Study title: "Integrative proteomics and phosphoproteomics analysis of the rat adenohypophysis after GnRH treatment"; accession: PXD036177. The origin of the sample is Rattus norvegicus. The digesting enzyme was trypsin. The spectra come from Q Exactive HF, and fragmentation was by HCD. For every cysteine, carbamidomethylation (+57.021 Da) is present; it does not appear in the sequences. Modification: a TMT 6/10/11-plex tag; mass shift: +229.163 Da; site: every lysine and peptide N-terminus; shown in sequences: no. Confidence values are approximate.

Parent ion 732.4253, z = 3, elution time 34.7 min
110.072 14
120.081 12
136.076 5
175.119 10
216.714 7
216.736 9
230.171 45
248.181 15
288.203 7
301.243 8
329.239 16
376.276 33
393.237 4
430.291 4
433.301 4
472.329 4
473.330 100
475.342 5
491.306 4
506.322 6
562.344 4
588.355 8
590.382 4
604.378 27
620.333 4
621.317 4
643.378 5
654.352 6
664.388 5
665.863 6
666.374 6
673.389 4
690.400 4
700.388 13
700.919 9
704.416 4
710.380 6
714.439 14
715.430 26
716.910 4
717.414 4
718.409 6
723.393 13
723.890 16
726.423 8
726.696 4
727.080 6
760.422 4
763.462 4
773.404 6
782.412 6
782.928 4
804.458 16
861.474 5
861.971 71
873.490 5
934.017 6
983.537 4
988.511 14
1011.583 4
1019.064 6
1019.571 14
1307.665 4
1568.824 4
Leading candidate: VTSFVSKPSTDDPK
Confidence: secure, 99%
Formula: C90[13C]12H166N19[15N]3O30 | Error: +4.0 ppm | Share of listed intensity explained: 55% | Bond coverage: 9 of 13 | Residues whose order the peaks leave open: S3-F4, P8-D11
Annotated peaks: y1 376.276, y2 473.330, y3 588.355, y7 988.511, y8^2 673.389, y9^2 716.910, y13^2 934.017, b1 329.239, b2 430.291, b4 664.388, b5 763.462, b7^2 604.378, b11^2 804.458, b12^2 861.971, a1 301.243, p-18^3 726.423, imm. F 120.081, tag ion 230.171, y9^2 13C 717.414